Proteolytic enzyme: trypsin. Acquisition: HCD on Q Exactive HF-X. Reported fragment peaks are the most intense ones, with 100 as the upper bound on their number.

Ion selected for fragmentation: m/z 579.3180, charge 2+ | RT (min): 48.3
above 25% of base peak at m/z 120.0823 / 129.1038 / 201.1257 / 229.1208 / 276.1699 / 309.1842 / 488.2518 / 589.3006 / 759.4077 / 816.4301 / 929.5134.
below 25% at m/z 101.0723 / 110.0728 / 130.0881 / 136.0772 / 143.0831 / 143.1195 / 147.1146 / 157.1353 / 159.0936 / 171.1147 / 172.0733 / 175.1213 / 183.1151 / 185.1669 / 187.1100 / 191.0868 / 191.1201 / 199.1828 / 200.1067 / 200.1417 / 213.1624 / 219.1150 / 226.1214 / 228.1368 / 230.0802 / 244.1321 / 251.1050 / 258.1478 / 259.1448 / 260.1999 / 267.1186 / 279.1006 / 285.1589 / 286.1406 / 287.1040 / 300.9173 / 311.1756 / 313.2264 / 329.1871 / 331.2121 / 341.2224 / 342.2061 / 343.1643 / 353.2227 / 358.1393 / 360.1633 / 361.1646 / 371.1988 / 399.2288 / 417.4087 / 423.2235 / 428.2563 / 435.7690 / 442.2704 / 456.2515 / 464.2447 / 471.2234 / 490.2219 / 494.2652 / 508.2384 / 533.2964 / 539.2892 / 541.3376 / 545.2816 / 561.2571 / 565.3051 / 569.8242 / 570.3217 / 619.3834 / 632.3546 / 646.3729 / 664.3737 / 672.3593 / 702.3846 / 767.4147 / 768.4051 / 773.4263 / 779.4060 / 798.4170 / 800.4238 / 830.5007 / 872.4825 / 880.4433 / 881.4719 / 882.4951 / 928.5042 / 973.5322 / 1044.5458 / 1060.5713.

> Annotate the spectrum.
{"y1": 175.12, "y2": 276.17, "y4": 488.25, "y5": 589.30, "y6": 702.38, "y7": 759.41, "y8": 816.43, "y9": 929.51, "y10": 1044.55, "b2": 229.12, "b3": 342.21, "b4": 399.23, "b5": 456.25, "y2-NH3": 259.14, "y4-NH3": 471.22, "y7-H2O^2": 371.20, "y8-H2O": 798.42, "a2": 201.13, "a5": 428.26, "LG-CO internal": 143.12, "LG internal": 171.11, "LGG internal": 228.14, "DLG internal": 286.14, "GGLT internal": 329.19, "LGGL internal": 341.22, "DLGG internal": 343.16}

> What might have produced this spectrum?
LDLGGLTPDTR (prob. 99%)

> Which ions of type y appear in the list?
y1, y2, y4, y5, y6, y7, y8, y9 and y10.

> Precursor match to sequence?
The calculated m/z is 579.3117, so the error is +10.9 ppm.

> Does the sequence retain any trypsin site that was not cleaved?
No, none.